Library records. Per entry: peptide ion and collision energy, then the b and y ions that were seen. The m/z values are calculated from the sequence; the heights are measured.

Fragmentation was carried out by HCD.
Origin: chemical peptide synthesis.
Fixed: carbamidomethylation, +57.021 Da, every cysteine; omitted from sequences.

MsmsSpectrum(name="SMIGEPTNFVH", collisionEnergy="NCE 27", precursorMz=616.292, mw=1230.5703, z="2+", mzs=[156.077,219.080,255.145,332.164,357.682,389.185,402.214,422.203,507.256,516.257,518.228,617.304,714.357,843.400,900.421,1013.505,1076.508], intensities=[0.840,0.610,0.070,0.120,0.150,0.070,0.060,0.020,0.120,0.040,0.080,0.050,1.000,0.080,0.800,0.280,0.250], ion=["y1","b2","y2","b3","y6²⁺","b4","y3","y7²⁺","y9²⁺","y4","b5","y5","y6","y7","y8","y9","b10"])

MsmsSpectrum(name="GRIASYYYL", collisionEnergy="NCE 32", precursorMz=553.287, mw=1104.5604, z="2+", mzs=[132.102,214.130,295.165,398.251,485.283,648.346,811.410,974.473], intensities=[0.190,0.010,0.290,0.020,0.060,0.550,1.000,0.230], ion=["y1","b2","y2","b4","b5","b6","b7","b8"])

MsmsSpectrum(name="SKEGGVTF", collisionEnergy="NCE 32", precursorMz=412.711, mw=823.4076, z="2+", mzs=[166.086,216.134,267.134,330.172,345.177,402.198,459.220,558.288,659.336], intensities=[1.000,0.140,0.340,0.030,0.070,0.020,0.090,0.190,0.060], ion=["y1","b2","y2","b7²⁺","b3","b4","b5","b6","b7"])

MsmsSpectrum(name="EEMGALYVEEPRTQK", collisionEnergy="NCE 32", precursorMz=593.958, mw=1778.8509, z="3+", mzs=[147.113,259.092,275.171,315.190,376.219,379.711,444.233,493.767,575.299,629.373,631.841,667.359,695.870,758.416,761.390,887.458,986.527,1149.590,1262.674], intensities=[0.356,0.397,0.027,0.055,0.055,0.041,0.110,0.384,0.740,0.891,0.425,0.164,0.452,0.356,0.137,1.000,0.685,0.315,0.027], ion=["y1","b2","y2","y5²⁺","y3","y6²⁺","y7²⁺","y8²⁺","y9²⁺","y5","y10²⁺","y11²⁺","y12²⁺","y6","y13²⁺","y7","y8","y9","y10"])

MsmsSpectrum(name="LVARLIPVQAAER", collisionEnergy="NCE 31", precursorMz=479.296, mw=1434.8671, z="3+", mzs=[175.119,213.160,277.195,287.651,304.162,333.737,375.199,382.263,385.711,440.298,446.236,553.382,574.294,612.365,661.899,666.466,673.363,770.416,862.587], intensities=[0.370,0.140,0.080,0.040,0.080,0.130,0.230,0.330,0.270,0.110,0.760,0.360,1.000,0.490,0.180,0.880,0.210,0.400,0.230], ion=["y1","b2","b5²⁺","y5²⁺","y2","b6²⁺","y3","b7²⁺","y7²⁺","b4","y4","b5","y5","y11²⁺","y12²⁺","b6","y6","y7","b8"])

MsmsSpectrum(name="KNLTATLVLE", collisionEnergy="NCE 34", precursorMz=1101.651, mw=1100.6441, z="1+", mzs=[243.145,261.145,356.229,457.277,528.314,629.362,742.446,841.514,954.598], intensities=[0.170,0.060,0.310,0.250,0.490,0.420,0.950,1.000,0.340], ion=["b2","y2","b3","b4","b5","b6","b7","b8","b9"])